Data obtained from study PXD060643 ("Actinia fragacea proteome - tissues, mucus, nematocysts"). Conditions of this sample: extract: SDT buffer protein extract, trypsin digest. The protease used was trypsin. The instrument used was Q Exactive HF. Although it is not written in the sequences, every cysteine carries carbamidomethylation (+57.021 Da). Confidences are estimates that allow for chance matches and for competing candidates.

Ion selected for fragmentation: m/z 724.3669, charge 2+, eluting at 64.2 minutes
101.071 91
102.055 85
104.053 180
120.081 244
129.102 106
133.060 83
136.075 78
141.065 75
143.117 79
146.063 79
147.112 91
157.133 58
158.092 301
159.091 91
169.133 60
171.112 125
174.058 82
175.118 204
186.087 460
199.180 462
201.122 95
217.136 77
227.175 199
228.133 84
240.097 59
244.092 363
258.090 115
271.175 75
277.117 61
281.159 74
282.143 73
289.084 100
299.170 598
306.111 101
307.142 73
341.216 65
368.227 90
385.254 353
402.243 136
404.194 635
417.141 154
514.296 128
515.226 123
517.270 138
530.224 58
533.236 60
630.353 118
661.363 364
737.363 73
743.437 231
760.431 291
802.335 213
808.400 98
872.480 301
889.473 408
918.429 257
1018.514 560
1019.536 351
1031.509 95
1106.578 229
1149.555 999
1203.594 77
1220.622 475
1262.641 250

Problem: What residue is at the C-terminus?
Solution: R, that is, arginine.

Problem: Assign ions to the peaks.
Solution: 175.118 = y1, 385.254 = y3, 514.296 = y4, 661.363 = y5, 760.431 = y6, 889.473 = y7, 1018.514 = y8, 1149.555 = y9, 1262.641 = y10, 186.087 = b2, 299.170 = b3, 368.227 = y3-NH3, 281.159 = b3-H2O, 282.143 = b3-NH3, 158.092 = a2, 271.175 = a3, 277.117 = internal-FE, 102.055 = immonium E, 104.053 = immonium M, 120.081 = immonium F

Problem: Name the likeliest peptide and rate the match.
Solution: NALMEEVFEPIR (firm)

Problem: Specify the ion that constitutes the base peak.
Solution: The peak at m/z 1149.555 is assigned to y9, which represents the last 9 residues (MEEVFEPIR), charge 1+.

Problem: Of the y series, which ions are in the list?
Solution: y1, y3, y4, y5, y6, y7, y8, y9 and y10.